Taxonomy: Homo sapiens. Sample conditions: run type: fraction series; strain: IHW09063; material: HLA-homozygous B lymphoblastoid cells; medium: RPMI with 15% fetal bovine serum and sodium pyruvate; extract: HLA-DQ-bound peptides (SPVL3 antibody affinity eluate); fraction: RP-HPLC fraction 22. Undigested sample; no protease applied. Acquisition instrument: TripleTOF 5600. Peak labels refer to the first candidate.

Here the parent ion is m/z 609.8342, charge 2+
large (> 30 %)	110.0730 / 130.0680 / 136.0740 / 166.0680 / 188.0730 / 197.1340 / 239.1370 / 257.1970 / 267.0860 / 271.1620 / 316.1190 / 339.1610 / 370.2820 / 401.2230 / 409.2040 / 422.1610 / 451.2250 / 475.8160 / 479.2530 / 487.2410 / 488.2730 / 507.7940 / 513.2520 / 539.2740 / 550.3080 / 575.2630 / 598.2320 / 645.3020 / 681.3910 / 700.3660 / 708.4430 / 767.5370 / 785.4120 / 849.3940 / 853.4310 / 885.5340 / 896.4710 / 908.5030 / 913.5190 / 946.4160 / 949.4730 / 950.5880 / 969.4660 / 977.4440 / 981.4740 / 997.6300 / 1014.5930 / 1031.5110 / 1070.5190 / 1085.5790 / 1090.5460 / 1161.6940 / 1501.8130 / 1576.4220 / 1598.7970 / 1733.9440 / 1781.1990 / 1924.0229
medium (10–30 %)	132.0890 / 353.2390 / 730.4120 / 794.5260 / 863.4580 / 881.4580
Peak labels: 849.3940 [y7+], 977.4440 [y8+], 1090.5460 [y9+], 370.2820 [b3+], 885.5340 [b8+], 1014.5930 [b9+], 507.7940 [b9++], 316.1190 [y2-H2O+], 708.4430 [b7-CH4SO+], 950.5880 [b9-CH4SO+]
Top hit: KLKPGTM(ox)IEW (95%)
Modified residues: oxidation on M7
Molecular formula: C56H91N13O15S
Calculated mass: 1217.6478 Da
Mass error: +4.9 ppm
Protein: Protein NipSnap homolog 1 (NIPSNAP1, Q9BPW8)
Location: 191-200
Taxon: Homo sapiens
Neutral mass: 1217.654 Da